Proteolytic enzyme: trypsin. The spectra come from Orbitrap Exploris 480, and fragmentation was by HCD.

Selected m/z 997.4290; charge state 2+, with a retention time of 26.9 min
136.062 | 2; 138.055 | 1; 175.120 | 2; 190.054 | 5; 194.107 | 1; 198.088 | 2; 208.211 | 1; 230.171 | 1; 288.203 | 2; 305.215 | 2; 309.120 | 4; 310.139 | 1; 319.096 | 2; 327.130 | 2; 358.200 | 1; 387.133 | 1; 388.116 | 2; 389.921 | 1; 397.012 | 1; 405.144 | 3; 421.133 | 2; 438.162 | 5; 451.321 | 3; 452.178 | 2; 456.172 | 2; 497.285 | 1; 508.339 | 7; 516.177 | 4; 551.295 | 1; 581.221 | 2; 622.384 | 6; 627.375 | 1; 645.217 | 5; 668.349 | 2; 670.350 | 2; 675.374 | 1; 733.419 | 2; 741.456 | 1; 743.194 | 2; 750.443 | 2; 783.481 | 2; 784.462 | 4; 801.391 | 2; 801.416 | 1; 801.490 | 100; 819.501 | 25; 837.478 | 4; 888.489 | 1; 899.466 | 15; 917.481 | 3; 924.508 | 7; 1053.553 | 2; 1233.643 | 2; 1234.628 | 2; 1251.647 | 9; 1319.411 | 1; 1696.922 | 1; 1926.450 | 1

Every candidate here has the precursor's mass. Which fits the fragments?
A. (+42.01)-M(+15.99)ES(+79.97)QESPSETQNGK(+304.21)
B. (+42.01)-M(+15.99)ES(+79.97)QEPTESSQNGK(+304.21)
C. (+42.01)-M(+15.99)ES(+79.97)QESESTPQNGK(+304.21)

B, that is, (+42.01)-M(+15.99)ES(+79.97)QEPTESSQNGK(+304.21).

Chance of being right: 90%
Fragment ions: 190.054 b1 | 305.215 whole tag | 319.096 b2 | 388.116 b3-H3PO4 | 451.321 y1 | 508.339 y2 | 516.177 b4-H3PO4 | 622.384 y3 | 645.217 b5-H3PO4 | 733.419 y4-NH3 | 743.194 b5 | 750.443 y4 | 837.478 y5 | 924.508 y6 | 1053.553 y7 | 1233.643 y9-H2O | 1234.628 y9-NH3 | 1251.647 y9